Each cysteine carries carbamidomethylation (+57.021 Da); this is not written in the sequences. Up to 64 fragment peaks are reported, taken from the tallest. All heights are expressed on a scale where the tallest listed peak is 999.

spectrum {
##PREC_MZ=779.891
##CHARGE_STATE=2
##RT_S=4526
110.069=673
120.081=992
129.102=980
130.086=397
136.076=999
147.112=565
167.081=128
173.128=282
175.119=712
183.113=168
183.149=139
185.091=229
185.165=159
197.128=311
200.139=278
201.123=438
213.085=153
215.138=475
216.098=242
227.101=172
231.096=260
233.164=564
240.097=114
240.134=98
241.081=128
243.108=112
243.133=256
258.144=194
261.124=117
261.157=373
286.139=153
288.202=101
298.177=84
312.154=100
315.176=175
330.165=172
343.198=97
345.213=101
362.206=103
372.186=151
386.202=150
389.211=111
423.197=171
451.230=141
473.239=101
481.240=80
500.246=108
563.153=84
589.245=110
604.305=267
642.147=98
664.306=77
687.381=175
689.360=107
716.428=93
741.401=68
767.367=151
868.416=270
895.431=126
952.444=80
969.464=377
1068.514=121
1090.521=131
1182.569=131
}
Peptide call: FLTEVTTYSQQNK (0.95)
Modifications: none
Elemental formula: C69H107N17O24
Matched intensity: 46%
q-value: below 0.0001
Observed mass: 1557.767 Da
Peak assignments: 120.081 -> Imm-F, 129.102 -> y1-H2O, 130.086 -> y1-NH3, 136.076 -> Imm-Y, 147.112 -> y1, 233.164 -> a2, 261.157 -> b2, 312.154 -> int. TEV-H2O, 330.165 -> int. TEV, 362.206 -> b3, 372.186 -> y3-NH3, 389.211 -> y3, 473.239 -> b4-H2O, 500.246 -> y4-NH3, 604.305 -> y5, 767.367 -> y6, 868.416 -> y7, 952.444 -> y8-NH3, 969.464 -> y8, 1068.514 -> y9

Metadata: The origin of the sample is Schistosoma mansoni. Sample conditions: material: male head; time: adult, 45 days after mouse infection; sex: male. The peptides come from proteins digested with trypsin.